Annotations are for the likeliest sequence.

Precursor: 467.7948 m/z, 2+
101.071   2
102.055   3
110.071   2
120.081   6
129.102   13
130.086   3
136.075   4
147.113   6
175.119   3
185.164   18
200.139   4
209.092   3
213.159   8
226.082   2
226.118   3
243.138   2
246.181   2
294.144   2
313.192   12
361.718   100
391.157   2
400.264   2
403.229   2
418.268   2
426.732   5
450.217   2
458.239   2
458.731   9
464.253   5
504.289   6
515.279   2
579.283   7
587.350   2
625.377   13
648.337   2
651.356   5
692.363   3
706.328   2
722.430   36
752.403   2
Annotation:
y1 +R: 175.119
y3 +KP: 400.264
y5 +PQ: 625.377
y5^2+: 313.192
y6 +P: 722.430
y6^2+: 361.718
b2 +VL: 213.159
a2: 185.164
internal PQ: 226.118
immonium Q: 101.071
Possible sequences:
  VLPPQKPR | very strong, 98%
PTMs: none
Formula: C43H75N13O10
Monoisotopic mass: 933.5760 Da
Error: -1.0 ppm
Backbone bonds with an ion: 4 of 7
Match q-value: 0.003
Neutral mass: 933.575 Da
Termini: one end was not made by the enzyme
Order not fixed by the main ion series: V1-L2, P4-Q5, K6-P7

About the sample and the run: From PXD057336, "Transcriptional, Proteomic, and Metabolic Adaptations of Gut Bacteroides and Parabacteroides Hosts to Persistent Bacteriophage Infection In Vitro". The sample was digested using trypsin. Peptides were fragmented with HCD and the spectra were recorded on Orbitrap Exploris 480.